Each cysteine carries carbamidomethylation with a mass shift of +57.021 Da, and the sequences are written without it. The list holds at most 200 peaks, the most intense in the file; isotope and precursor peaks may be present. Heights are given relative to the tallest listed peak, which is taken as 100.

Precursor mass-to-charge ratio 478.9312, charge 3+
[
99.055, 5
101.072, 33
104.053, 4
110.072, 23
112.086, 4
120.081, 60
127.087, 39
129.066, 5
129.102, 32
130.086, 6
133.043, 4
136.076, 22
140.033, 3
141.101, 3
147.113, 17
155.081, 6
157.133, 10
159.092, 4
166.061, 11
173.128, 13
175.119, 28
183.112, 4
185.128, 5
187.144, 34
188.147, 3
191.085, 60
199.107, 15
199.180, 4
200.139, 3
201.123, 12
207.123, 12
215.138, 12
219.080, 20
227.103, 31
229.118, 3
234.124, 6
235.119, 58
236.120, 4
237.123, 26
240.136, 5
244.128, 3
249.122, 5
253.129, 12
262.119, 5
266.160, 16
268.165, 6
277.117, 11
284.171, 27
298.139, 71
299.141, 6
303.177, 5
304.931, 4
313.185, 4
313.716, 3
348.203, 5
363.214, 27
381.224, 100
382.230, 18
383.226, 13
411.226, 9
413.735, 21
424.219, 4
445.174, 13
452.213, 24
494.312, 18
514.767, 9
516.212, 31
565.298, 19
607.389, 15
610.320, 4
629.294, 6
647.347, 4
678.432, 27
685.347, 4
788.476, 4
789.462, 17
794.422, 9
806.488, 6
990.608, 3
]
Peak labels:
* 147.11 = y1
* 284.17 = y2
* 381.22 = y3
* 494.31 = y4
* 607.39 = y5
* 678.43 = y6
* 806.49 = y7
* 990.61 = y9
* 219.08 = b2
* 445.17 = b4
* 516.21 = b5
* 629.29 = b6
* 129.10 = y1-H2O
* 130.09 = y1-NH3
* 266.16 = y2-H2O
* 363.21 = y3-H2O
* 789.46 = y7-NH3
* 155.08 = b2-CH4SO
* 452.21 = b5-CH4SO
* 565.30 = b6-CH4SO
* 191.09 = a2
* 298.14 = internal APE
* 313.19 = internal AIQ
* 348.20 = internal LPH
* 411.23 = internal PEAI
* 610.32 = internal PEAIQA
* 101.07 = Q immonium
* 104.05 = M immonium
* 110.07 = H immonium
* 299.14 = internal APE M+1
* 382.23 = y3 M+1
ID: M[Oxidation]APEAIQAILPHK (prob. 99%)
Modifications: oxidation on M1
Matched intensity: 54%
Cleavages seen: 10 of 12
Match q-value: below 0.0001
Protein: Glucose-6-phosphate isomerase (DPMN_173383, A0A9D4E2K9)
Residues: 459-471
Residues the ladder does not order: M1-A2, P3-E4

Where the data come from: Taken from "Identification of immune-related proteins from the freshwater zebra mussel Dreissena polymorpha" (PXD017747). Organism: Dreissena polymorpha. Proteins were cut into peptides with trypsin. For these measurements the instrument was Q Exactive HF.